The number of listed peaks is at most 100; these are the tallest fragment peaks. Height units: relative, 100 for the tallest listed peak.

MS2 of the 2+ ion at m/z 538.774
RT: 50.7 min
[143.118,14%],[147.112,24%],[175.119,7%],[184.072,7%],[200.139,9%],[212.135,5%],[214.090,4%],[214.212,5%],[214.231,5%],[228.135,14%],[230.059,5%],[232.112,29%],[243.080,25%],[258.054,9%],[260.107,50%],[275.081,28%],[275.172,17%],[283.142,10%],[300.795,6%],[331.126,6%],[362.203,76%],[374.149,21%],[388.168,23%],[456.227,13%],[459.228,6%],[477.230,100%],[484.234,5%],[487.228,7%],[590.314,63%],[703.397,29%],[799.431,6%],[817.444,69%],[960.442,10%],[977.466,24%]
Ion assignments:
mz,ion
147.112,y1 +K
275.172,y3 +GA
362.203,y4 +S
477.230,y5 +D
590.314,y6 +I
703.397,y7 +L
817.444,y8 +N
977.466,y9 +C[Carbamidomethyl]
260.107,b2 +VC[Carbamidomethyl]
374.149,b3 +N
487.228,b4 +L
200.139,y2-H2O
799.431,y8-H2O
960.442,y9-NH3
232.112,a2
228.135,internal NL
275.081,internal C[Carbamidomethyl]N
331.126,internal DSGA
Rank 1: VC[Carbamidomethyl]NLIDSGAK
Posterior probability: 0.99
Runners-up: none in contention
Calculated mass: 1075.5332 Da; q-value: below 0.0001; From protein: Methylmalonate-semialdehyde/malonate-semialdehyde dehydrogenase [acylating], mitochondrial (Aldh6a1, Q02253); Position in protein: 367-376; Species: Rattus norvegicus; Neutral mass: 1075.533 Da; Stretches of unproven order: G8-A9

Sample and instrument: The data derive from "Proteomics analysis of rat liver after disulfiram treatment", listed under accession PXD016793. Species of origin: Rattus norvegicus. Recorded for this sample: strain: Sprague-Dawley; material: liver; treatment: none (standard diet alone); dose: 0 mg/kg body weight; medium: standard diet; time: 12 weeks. The protease here was trypsin. MS2 spectra: HCD, acquired on Q Exactive.